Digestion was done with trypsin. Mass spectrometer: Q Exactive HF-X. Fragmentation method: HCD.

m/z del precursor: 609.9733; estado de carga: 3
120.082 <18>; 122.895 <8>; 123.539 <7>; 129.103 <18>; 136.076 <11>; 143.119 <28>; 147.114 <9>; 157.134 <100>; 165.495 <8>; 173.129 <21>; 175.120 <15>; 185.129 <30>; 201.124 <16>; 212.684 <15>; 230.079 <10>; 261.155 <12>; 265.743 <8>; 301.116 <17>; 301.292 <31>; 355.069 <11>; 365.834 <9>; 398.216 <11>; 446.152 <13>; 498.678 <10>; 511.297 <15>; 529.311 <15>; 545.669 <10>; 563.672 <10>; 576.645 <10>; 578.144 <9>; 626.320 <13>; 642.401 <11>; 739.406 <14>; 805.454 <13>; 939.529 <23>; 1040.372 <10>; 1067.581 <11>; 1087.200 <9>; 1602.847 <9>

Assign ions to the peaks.
147.114: y1 +K, 261.155: y2 +N, 398.216: y3 +H, 511.297: y4 +L, 626.320: y5 +D, 739.406: y6 +L, 939.529: y8 +SI, 1067.581: y9 +Q, 185.129: b2 +AI, 129.103: y1-H2O, 157.134: a2, 446.152: int(TDND)

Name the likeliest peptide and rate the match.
{"AITDNDMQSILDLHNK": "very high"}

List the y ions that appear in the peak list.
y1, y2, y3, y4, y5, y6, y8 and y9.

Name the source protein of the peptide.
Cysteine-rich secretory protein LCCL domain-containing 1 (CRISPLD1, Q9H336), residues 56 to 71.

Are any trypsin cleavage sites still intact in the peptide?
Zero.

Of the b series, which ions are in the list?
b2.